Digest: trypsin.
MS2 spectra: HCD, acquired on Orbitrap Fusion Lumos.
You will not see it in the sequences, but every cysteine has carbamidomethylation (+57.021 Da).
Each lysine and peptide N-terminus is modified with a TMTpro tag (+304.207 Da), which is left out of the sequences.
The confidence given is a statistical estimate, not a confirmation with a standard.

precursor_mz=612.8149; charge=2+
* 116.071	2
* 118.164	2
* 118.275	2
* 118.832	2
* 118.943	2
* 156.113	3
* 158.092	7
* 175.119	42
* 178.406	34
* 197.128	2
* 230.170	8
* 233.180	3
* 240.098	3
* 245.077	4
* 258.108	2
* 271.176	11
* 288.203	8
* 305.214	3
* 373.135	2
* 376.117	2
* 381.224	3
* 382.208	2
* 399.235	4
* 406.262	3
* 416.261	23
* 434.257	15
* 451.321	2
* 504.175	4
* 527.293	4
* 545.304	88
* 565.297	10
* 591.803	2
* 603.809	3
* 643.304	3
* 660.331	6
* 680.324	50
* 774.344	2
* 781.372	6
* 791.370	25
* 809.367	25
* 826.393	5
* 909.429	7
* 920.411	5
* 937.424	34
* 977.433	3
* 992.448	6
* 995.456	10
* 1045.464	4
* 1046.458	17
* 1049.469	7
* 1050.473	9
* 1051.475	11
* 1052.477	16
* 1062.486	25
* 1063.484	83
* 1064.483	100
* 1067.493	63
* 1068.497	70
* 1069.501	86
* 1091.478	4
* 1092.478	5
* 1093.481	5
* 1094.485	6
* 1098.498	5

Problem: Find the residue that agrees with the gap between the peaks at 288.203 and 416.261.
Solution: Difference 128.058, in line with glutamine (Q) (residue mass 128.059).

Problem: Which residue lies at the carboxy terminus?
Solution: Arginine (R)

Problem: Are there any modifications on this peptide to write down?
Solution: No, none to report.

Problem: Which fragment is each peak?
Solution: 545.304 y4; 680.324 b3; 175.119 y1; 937.424 b5; 809.367 b4; 791.370 y6; 416.261 y3; 434.257 b1; 271.176 y2-NH3; 565.297 b2; 288.203 y2; 158.092 y1-NH3; 909.429 a5; 660.331 y5; 781.372 a4; 527.293 y4-H2O; 504.175 int(MDEQ); 399.235 y3-NH3; 643.304 y5-NH3; 305.214 tag ion; 406.262 a1; 603.809 parent-H2O^2; 376.117 int(MDE); 373.135 int(DEQ); 774.344 y6-NH3

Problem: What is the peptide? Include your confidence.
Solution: {"EMDEQIR": "confident, 99%"}

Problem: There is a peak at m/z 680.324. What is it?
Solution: That's b3 at m/z 680.324, in other words the first 3 residues (EMD), charge 1+.

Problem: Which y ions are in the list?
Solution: y1, y2, y3, y4, y5 and y6.